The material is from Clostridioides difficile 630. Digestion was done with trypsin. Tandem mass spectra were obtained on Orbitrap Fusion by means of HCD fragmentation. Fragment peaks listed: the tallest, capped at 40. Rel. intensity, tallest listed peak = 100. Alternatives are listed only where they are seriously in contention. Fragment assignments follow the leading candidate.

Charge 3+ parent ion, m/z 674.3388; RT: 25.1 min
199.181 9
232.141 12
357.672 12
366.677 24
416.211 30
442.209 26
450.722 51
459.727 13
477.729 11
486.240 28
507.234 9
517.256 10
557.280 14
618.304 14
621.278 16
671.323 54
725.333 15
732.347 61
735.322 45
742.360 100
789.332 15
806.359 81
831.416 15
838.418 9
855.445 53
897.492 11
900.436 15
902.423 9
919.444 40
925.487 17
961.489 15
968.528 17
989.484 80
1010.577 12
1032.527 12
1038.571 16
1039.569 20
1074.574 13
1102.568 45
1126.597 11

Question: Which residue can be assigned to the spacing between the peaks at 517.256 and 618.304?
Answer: That is a gap of 101.048, so it matches threonine (T) (residue mass 101.048).

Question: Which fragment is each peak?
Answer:
232.141 y2
357.672 b6-H2O(2+)
366.677 b6(2+)
416.211 b7(2+)
450.722 b8-H2O(2+)
459.727 b8(2+)
486.240 b9-H2O(2+)
507.234 y4
517.256 b4
557.280 y5-CH4SO
618.304 b5
621.278 y5
671.323 y6-CH4SO
732.347 b6
735.322 y6
742.360 y7-CH4SO
789.332 y7-NH3
806.359 y7
831.416 b7
855.445 y8-CH4SO
900.436 b8-H2O
902.423 y8-NH3
919.444 y8
925.487 b9-CH4SO
961.489 a9
968.528 y9-CH4SO
989.484 b9
1032.527 y9
1038.571 b10-CH4SO
1039.569 y10-CH4SO
1074.574 a10
1102.568 b10
1126.597 y11-CH4SO

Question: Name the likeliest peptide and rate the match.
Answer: M[+15.9949]RVNTNVSALIANNQM[+15.9949]GR
Assignment confidence: 0.99

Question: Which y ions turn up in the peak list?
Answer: y2, y4, y5, y6, y7, y8 and y9.